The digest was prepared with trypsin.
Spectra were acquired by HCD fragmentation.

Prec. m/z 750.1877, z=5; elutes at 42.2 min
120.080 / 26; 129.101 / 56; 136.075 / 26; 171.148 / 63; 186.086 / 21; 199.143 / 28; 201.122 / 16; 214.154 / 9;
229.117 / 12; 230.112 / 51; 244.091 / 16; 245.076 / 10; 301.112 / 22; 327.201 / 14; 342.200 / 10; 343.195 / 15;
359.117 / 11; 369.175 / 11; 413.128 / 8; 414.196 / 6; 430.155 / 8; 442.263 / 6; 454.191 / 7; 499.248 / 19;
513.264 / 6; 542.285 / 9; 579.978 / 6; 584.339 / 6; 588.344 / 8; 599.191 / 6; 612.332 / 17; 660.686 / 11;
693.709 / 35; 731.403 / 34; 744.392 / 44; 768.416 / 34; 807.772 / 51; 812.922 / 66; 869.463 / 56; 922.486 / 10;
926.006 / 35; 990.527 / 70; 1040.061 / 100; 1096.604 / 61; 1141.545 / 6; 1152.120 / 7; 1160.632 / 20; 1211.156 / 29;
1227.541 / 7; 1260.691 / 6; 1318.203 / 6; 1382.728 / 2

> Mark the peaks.
a2 (171.15); int(QG) (186.09); b2 (199.14); int(VT) (201.12); int(DI) (229.12); int(TQ) (230.11); int(NE) (244.09); int(ED) (245.08); int(QGD) (301.11); b3 (327.20); int(IVE) (342.20); int(TQI) (343.20); int(NED) (359.12); int(QGDI) (414.20); int(ANED) (430.16); int(VTQI) (442.26); b5 (499.25); y13+++ (542.29); y14+++ (579.98); a6 (584.34); b6 (612.33); y16+++ (660.69); y17+++ (693.71); y18+++ (731.40); y12++ (744.39); y20+++ (807.77); y13++ (812.92); y14++ (869.46); y15++ (926.01); y16++ (990.53); y17++ (1040.06); y18++ (1096.60); y19-NH3++ (1152.12); y19++ (1160.63); y20++ (1211.16); b12 (1227.54); y21++ (1260.69); y22++ (1318.20); y23++ (1382.73)

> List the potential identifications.
VVQGDIGEANEDVTQIVEILHSGPSKWNWLTRR
Probability correct: 99%

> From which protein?
ATP-dependent RNA helicase DDX42 (DDX42, Q86XP3), residues 459 to 491.